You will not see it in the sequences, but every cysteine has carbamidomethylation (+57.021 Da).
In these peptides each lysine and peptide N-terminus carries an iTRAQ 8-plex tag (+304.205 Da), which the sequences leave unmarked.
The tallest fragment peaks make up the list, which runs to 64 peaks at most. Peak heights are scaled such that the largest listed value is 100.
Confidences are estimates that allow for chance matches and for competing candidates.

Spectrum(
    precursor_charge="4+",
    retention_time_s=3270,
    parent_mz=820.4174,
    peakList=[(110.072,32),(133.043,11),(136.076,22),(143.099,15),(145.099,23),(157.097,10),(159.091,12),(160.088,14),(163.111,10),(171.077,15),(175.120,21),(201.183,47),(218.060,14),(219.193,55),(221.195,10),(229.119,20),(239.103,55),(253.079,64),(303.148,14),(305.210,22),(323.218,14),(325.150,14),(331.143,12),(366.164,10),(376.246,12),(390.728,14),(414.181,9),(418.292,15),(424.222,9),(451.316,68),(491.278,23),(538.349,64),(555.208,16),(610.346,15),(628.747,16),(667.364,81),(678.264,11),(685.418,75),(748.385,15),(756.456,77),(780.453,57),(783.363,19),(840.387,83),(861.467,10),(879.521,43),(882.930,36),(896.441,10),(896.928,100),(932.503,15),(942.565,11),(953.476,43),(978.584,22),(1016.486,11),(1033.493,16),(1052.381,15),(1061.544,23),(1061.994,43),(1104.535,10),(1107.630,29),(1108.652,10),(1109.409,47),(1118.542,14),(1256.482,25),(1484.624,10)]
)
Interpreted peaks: y1 +K at 451.316, y2 +S at 538.349, y3 +F at 685.418, y4 +A at 756.456, y6 +SV at 942.565, b1 +A at 376.246, b2 +D at 491.278, b4 +QE at 748.385, b5 +L at 861.467, b6 +A at 932.503, b11^2 at 783.363, b12^2 +N at 840.387, b13^2 +I at 896.928, b14^2 +I at 953.476, b15^2 +C at 1033.493, b16^2 +G at 1061.994, b17^2 +I at 1118.542, CG internal at 218.060, ICG internal at 331.143, H immonium at 110.072, C(cam) immonium at 133.043, Y immonium at 136.076
Ranked matches: {"ADQELAMYSHDNIICGITSVAFSK": 0.99}
Mods: only the fixed ones | Precursor mass error: -5.1 ppm | Matched intensity: 44% | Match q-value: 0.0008 | Neutral mass: 3277.640 Da

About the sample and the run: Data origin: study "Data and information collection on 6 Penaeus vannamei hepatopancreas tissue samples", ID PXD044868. The sample under study is from Penaeus vannamei. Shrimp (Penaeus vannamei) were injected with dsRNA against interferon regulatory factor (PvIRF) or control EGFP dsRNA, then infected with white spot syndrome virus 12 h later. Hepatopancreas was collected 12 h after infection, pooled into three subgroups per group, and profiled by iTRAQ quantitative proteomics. Recorded for this sample: material: hepatopancreas; treatment: white spot syndrome virus infection; time: 12 h post infection. Protease for the digest: trypsin. Recorded on Q Exactive HF.